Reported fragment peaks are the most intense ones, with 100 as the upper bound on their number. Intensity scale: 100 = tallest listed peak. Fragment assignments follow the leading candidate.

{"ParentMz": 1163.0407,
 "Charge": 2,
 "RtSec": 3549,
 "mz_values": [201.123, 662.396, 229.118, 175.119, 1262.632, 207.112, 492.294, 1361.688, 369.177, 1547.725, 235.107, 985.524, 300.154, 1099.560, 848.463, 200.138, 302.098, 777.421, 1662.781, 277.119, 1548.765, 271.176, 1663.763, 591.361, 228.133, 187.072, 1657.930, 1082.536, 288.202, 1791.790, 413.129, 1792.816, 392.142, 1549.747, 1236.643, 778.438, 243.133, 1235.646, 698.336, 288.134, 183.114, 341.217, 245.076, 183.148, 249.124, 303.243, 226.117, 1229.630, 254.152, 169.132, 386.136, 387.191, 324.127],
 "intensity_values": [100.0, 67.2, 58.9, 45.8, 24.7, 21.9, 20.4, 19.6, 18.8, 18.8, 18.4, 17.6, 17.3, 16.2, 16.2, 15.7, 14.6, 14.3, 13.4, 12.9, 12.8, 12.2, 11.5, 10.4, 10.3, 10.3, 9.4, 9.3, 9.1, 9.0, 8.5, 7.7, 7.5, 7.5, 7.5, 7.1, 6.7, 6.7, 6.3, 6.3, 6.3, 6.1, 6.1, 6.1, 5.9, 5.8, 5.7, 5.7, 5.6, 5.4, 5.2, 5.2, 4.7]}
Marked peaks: 175.119 = y1, 288.202 = y2, 492.294 = y4, 591.361 = y5, 662.396 = y6, 777.421 = y7, 848.463 = y8, 985.524 = y9, 1099.560 = y10, 1262.632 = y11, 1361.688 = y12, 1662.781 = y15, 229.118 = b2, 300.154 = b3, 387.191 = b4, 271.176 = y2-NH3, 1082.536 = y10-NH3, 369.177 = b4-H2O, 201.123 = a2, 187.072 = internal GE, 207.112 = internal SF-CO, 228.133 = internal AVG, 235.107 = internal SF, 245.076 = internal ED, 249.124 = internal FE-CO, 277.119 = internal FE, 302.098 = internal EDG, 324.127 = internal HAD, 392.142 = internal FED
Proposed sequence: DIASFEDGEVYNHADAVGFIR 99%
Calculated mass: 2324.0709 Da | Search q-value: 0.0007

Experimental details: The digest was prepared with trypsin. Fragmentation = HCD.